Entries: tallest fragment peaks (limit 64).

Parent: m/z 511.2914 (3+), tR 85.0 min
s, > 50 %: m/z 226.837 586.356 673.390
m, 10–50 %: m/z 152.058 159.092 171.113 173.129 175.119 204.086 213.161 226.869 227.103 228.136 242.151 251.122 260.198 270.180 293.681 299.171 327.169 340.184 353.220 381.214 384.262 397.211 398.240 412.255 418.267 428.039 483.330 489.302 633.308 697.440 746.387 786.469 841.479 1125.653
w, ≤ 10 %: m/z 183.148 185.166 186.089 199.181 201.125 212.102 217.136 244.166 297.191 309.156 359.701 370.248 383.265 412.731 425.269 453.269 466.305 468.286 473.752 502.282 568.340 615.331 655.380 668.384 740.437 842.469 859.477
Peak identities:
- 260.198: y2+ +LK
- 418.267: y4+ +GT
- 489.302: y5+ +A
- 586.356: y6+ +P
- 293.681: y6++
- 673.390: y7+ +S
- 786.469: y8+ +L
- 1125.653: y11+ +PEL
- 633.308: b5+
- 746.387: b6+ +L
- 859.477: b7+ +L
- 473.752: b8++ +S
- 201.125: y4-NH3++
- 568.340: y6-H2O+
- 655.380: y7-H2O+
- 251.122: a2+
- 327.169: internal-PAGT
- 340.184: internal-PEL
- 453.269: internal-PELL
- 468.286: internal-KPEL
Match: MFKPELLSPAGTLK - secure, 99%
Modified residues: none
Chemical formula: C71H118N16O19S
Calculated monoisotopic mass: 1530.8480 Da
Mass error: +2.9 ppm
Explained intensity: 42%
Bonds covered: 8 of 13
Protein's organism: Escherichia coli
Neutral mass: 1530.852 Da
Order not fixed by the main ion series: M1-K3, P4-E5, G11-T12, L13-K14

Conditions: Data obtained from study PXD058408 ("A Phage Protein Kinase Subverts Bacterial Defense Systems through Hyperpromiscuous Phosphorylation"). The material is from Escherichia coli. Experimental condition: material: cells. For digestion, trypsin was used. Spectra were acquired by HCD fragmentation.